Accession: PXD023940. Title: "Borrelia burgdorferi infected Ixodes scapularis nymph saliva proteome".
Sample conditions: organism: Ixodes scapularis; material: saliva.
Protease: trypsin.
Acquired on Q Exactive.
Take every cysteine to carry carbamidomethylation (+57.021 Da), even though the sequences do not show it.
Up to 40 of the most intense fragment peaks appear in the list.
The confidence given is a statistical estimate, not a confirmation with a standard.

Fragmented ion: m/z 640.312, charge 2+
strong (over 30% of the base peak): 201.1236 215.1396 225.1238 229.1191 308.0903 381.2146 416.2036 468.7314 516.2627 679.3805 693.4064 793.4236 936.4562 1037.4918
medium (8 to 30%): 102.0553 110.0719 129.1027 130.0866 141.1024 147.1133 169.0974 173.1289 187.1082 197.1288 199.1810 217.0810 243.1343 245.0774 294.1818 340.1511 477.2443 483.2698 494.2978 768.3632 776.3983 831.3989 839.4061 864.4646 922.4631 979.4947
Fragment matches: 215.1396 (a2), 1037.4918 (y9), 793.4236 (y7), 381.2146 (y3), 679.3805 (y6), 225.1238 (b2-18), 147.1133 (y1), 129.1027 (y1-18), 102.0553 (a1), 922.4631 (y8), 294.1818 (y2), 340.1511 (b3-18), 494.2978 (y4), 243.1343 (b2), 130.0866 (y1-17), 776.3983 (y7-17)
Best match: ELDENGQLSFK (99%)
Elemental formula: C55H86N14O21
Backbone bonds with an ion: 8 of 10
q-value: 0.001
Likely interfering peptide: VSLDGNPLPNPR [z=2] - 187.1082 (b2), 483.2698 (y4), 693.4064 (y6), 864.4646 (y8), 979.4947 (y9)